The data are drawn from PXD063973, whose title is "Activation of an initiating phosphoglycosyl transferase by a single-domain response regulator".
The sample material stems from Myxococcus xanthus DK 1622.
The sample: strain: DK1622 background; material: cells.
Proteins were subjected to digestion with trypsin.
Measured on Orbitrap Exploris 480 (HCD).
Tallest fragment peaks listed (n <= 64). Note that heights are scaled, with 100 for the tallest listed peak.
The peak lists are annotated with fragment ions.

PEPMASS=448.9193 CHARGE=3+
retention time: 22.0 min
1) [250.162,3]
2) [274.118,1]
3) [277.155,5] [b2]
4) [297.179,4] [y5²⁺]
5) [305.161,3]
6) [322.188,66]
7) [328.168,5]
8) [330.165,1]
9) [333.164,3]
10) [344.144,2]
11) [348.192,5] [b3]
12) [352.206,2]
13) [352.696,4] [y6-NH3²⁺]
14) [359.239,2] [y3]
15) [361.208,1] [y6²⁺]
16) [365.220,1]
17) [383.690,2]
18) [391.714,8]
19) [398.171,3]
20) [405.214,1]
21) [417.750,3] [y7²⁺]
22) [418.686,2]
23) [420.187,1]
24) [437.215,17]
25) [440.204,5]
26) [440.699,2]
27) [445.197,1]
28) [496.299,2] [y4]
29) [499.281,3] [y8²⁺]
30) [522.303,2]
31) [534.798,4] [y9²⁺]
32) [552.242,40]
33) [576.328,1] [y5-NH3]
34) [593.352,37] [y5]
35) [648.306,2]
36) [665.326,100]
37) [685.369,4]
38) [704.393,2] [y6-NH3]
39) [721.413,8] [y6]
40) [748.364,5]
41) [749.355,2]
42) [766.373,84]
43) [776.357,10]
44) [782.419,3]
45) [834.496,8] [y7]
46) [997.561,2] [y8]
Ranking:
1) LYAYLQPHLAR (confidence 99%)
PTMs: none | Molecular formula: C64H97N17O15 | Mass error: +0.8 ppm | Intensity explained: 19% | Cleavages seen: 7 of 10 | Protein match: Heat shock protein 70 family protein (MXAN_5323, Q1D1K0) | Position in protein: 743-753 | Species: Myxococcus xanthus | Observed mass: 1343.736 Da